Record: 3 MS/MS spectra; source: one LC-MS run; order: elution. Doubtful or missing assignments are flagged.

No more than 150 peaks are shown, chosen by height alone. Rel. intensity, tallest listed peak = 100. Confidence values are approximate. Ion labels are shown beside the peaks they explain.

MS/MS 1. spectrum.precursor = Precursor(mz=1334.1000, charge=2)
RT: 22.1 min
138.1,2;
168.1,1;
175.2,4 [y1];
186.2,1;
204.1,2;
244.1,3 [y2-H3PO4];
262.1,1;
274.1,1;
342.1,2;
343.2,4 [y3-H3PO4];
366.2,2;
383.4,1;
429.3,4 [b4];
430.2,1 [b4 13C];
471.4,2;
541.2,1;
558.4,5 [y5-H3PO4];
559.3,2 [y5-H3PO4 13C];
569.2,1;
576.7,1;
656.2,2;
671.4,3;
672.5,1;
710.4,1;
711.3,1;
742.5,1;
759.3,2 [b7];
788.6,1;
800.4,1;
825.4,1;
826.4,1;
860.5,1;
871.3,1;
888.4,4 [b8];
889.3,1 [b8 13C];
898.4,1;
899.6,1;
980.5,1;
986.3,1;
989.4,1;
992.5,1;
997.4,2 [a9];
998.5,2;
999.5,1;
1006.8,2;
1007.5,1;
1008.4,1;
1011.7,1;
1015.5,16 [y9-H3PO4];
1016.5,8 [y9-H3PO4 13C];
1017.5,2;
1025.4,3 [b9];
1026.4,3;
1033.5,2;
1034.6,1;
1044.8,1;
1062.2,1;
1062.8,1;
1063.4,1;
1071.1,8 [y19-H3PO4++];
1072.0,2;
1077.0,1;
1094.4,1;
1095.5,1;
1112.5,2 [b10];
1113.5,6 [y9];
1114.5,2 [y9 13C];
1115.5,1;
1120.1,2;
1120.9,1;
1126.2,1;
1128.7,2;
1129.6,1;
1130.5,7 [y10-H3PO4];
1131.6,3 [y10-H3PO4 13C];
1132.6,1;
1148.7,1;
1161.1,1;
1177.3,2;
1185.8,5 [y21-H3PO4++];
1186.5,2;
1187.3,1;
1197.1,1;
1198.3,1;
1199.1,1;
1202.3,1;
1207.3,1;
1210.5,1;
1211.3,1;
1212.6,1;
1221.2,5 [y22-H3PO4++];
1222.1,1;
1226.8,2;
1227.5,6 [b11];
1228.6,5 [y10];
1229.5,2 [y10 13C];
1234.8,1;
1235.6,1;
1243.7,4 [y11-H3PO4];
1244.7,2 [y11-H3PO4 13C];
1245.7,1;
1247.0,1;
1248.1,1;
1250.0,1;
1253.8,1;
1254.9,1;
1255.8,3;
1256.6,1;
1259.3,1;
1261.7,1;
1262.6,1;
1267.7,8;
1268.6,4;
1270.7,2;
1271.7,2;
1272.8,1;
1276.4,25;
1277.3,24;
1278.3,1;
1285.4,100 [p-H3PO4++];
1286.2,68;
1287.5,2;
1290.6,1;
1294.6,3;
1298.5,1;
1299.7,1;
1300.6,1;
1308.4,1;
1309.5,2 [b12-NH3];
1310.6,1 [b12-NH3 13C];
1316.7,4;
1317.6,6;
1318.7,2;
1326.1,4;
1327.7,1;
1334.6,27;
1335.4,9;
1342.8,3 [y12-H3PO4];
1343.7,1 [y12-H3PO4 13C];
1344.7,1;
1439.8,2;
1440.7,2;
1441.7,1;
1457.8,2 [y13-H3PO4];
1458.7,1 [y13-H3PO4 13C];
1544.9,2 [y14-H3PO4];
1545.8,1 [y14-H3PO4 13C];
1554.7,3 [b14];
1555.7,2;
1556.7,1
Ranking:
1. KANDESNEHSDVIDSQELSKVS[Phospho]R 90%
2. KANDESNEHSDVIDSQELS[Phospho]KVSR 5%
The doubt is over which residue is modified.
Elemental formula: C104H172N33O47P
Calculated mass: 2666.1821 Da
Share of listed intensity explained: 43%
From protein: Osteopontin (SPP1, P10451)
Residues the ladder does not order: K1-D4, E5-N7, V12-I13, S15-S22

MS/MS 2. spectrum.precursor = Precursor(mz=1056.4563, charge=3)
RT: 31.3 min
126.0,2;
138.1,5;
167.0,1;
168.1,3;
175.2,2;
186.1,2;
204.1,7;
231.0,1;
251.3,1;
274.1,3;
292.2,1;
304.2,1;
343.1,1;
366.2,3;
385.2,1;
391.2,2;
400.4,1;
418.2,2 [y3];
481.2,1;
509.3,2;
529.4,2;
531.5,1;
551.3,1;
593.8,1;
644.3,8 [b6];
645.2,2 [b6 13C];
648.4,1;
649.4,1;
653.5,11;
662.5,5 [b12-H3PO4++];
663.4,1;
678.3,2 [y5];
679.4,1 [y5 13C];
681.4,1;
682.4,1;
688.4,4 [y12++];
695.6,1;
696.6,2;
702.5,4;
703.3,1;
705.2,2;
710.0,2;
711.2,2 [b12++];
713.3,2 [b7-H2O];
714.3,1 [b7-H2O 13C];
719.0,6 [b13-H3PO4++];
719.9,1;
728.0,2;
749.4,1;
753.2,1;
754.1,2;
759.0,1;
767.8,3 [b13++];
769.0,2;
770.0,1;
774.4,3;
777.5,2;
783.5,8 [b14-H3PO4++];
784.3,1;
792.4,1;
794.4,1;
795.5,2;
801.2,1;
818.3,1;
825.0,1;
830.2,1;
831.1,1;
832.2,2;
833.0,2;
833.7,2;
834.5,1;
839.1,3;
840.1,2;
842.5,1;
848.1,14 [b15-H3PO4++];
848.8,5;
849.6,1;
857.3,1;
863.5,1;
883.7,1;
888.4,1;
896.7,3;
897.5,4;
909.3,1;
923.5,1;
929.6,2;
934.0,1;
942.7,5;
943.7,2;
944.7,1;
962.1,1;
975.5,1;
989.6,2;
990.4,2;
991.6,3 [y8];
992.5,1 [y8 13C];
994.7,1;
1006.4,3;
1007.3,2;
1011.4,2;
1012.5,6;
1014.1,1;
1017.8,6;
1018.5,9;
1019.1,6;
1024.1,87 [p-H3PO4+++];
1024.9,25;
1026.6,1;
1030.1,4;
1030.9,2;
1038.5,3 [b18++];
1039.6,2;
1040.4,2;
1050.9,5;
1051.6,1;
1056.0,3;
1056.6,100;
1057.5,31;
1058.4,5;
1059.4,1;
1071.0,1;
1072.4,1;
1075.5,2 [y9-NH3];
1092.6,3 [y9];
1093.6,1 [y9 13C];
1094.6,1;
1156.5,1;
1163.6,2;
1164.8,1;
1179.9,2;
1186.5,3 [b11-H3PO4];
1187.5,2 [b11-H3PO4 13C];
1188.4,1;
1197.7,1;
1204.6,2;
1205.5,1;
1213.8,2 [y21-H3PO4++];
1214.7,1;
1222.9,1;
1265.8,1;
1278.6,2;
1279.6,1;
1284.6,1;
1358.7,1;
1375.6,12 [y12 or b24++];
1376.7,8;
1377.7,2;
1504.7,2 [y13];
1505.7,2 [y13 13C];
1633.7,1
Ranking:
1. GERGEDSS[Phospho]EEKHLEEPGETQNAFLNER 55%
2. GERGEDS[Phospho]SEEKHLEEPGETQNAFLNER 40%
The doubt is over which residue is modified.
From protein: Secretogranin-1 (CHGB, P05060)

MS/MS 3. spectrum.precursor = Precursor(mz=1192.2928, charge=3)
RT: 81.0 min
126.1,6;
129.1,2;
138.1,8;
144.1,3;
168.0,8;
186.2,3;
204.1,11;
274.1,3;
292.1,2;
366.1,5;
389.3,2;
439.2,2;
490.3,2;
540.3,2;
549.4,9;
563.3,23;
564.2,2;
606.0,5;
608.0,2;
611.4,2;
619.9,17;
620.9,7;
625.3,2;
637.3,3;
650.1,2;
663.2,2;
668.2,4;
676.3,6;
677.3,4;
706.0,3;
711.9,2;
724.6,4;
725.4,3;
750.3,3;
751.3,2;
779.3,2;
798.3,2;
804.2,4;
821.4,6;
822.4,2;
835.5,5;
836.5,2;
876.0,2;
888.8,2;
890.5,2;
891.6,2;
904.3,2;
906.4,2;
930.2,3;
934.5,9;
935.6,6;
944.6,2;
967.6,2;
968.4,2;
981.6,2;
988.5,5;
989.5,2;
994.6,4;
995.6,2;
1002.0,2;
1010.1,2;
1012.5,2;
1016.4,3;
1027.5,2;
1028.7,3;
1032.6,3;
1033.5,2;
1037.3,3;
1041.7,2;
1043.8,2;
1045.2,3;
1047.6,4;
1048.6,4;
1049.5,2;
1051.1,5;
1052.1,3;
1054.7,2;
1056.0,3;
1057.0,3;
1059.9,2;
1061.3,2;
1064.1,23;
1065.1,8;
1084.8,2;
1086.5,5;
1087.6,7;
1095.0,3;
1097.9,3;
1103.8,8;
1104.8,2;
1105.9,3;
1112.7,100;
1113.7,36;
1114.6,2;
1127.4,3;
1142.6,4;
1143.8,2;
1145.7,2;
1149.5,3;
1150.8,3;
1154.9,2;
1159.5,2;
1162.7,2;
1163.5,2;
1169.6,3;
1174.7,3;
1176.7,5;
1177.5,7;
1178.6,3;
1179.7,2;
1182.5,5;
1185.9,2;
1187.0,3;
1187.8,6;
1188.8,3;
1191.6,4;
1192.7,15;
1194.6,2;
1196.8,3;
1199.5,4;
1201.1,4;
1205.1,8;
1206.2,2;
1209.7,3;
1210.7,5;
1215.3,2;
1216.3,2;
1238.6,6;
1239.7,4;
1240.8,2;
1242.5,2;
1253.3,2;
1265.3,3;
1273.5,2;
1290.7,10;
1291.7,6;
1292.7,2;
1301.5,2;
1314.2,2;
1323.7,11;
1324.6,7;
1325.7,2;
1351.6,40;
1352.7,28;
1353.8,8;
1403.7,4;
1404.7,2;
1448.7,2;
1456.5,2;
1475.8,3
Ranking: no confident match

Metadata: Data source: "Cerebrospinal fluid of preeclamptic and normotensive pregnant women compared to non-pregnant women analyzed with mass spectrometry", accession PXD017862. Sampled organism(s): Homo sapiens. Protease: trypsin. The spectra come from Orbitrap Fusion Lumos, and fragmentation was by HCD. Fragment masses are of low resolution, good to about 0.5 m/z.